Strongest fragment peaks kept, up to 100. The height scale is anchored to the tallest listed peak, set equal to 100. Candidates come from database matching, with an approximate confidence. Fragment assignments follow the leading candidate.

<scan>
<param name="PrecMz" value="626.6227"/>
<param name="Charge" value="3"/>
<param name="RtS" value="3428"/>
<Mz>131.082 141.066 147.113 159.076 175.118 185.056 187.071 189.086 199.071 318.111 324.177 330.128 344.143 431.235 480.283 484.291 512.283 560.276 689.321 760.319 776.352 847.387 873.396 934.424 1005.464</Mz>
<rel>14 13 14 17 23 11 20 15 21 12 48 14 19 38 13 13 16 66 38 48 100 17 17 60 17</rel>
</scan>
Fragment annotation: 131.08 -> internal AS-CO | 141.07 -> internal AS-H2O | 159.08 -> internal AS | 175.12 -> y1+ | 187.07 -> internal GE | 318.11 -> internal MGE | 330.13 -> b3+ | 344.14 -> internal N(deam)DI | 431.24 -> y3+ | 560.28 -> y4+ | 689.32 -> y5+ | 760.32 -> b7+ | 776.35 -> y6+ | 847.39 -> y7+ | 873.40 -> b8+ | 934.42 -> y8+ | 1005.46 -> y9+
Suggested sequence: VN(deam)DIMGEIASASEEQQR (high)
PTMs: deamidation on N2 | Monoisotopic mass: 1876.8473 Da | Precursor mass error: -0.5 ppm | Cleavages seen: 10 of 16 | Species: Escherichia coli | Observed mass: 1876.846 Da | Residues whose order the peaks leave open: V1-D3, I4-E7

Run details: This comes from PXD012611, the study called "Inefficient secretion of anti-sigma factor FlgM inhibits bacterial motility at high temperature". The biological source of the sample is Escherichia coli. Conditions of this sample: run type: fraction series; material: cells; pool: peptides of all growth temperatures (37°C and 42°C); extract: high pH reversed-phase peptide fraction. Enzyme used for proteolysis: trypsin. Which instrument? Q Exactive.